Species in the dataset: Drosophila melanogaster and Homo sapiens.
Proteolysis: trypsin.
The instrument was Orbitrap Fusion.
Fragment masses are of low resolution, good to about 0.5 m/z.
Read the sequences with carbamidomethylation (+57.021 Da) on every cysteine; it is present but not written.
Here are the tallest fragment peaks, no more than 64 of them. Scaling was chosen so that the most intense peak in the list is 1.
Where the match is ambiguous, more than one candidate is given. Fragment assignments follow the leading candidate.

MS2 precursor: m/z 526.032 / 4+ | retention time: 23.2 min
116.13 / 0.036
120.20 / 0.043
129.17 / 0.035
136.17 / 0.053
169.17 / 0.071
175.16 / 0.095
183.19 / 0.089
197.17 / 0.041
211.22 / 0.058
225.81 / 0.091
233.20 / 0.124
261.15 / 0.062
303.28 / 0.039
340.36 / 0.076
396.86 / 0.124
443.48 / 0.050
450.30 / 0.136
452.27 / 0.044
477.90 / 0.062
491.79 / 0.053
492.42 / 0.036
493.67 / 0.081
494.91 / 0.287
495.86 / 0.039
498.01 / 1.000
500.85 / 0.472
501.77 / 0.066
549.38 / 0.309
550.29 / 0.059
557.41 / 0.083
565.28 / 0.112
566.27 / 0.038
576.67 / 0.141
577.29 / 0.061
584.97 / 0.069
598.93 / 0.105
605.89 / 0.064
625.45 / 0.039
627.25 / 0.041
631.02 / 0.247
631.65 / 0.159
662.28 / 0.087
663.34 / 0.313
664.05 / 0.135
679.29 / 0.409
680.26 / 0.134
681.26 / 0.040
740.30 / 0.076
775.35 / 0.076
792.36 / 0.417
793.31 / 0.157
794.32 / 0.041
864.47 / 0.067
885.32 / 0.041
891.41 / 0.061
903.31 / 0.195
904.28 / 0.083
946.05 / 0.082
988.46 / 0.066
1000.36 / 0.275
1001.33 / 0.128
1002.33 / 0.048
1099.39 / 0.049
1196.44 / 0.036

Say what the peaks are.
- 175.16: y1
- 303.28: y2
- 450.30: y3
- 225.81: y3(2+)
- 565.28: y4
- 679.29: y5
- 340.36: y5(2+)
- 792.36: y6
- 396.86: y6(2+)
- 988.46: y8
- 494.91: y8(2+)
- 864.47: y14(2+)
- 576.67: y14(3+)
- 946.05: y15(2+)
- 631.02: y15(3+)
- 663.34: y16(3+)
- 211.22: b2
- 740.30: b6
- 557.41: b9(2+)
- 605.89: b10(2+)
- 662.28: y5-NH3
- 775.35: y6-NH3
- 183.19: a2
- 120.20: imm. F
- 136.17: imm. Y
- 566.27: y4 13C
- 680.26: y5 13C
- 793.31: y6 13C

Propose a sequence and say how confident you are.
1) LPYIRPEEDPVLNDFKR (prob. 0.99)